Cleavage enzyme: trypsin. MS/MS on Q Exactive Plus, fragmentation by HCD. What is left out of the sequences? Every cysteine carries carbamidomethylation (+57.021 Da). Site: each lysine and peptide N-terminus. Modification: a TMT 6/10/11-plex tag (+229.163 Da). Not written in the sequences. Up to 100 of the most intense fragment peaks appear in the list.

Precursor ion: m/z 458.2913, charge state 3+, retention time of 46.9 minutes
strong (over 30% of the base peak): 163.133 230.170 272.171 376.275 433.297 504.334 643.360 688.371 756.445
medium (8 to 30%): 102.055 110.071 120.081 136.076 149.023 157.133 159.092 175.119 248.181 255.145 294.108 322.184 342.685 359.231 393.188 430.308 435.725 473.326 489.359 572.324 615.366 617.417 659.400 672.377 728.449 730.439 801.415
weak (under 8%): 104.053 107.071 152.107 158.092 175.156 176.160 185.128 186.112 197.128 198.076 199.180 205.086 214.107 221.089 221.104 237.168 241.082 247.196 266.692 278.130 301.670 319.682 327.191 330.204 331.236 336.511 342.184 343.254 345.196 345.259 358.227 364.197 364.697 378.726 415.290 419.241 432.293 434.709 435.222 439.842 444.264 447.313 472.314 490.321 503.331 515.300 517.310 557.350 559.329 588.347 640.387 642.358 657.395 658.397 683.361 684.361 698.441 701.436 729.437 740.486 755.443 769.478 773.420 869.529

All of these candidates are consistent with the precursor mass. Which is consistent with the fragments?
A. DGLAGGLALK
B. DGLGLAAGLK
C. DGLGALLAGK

Candidate C.

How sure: 99%
Peaks accounted for:
| m/z | ion |
|---|---|
| 433.297 | y2 |
| 504.334 | y3 |
| 643.360 | b5 |
| 756.445 | b6 |
| 230.170 | cleaved tag |
| 376.275 | y1 |
| 572.324 | b4 |
| 617.417 | y4 |
| 728.449 | a6 |
| 615.366 | a5 |
| 345.196 | b1 |
| 869.529 | b7 |
| 515.300 | b3 |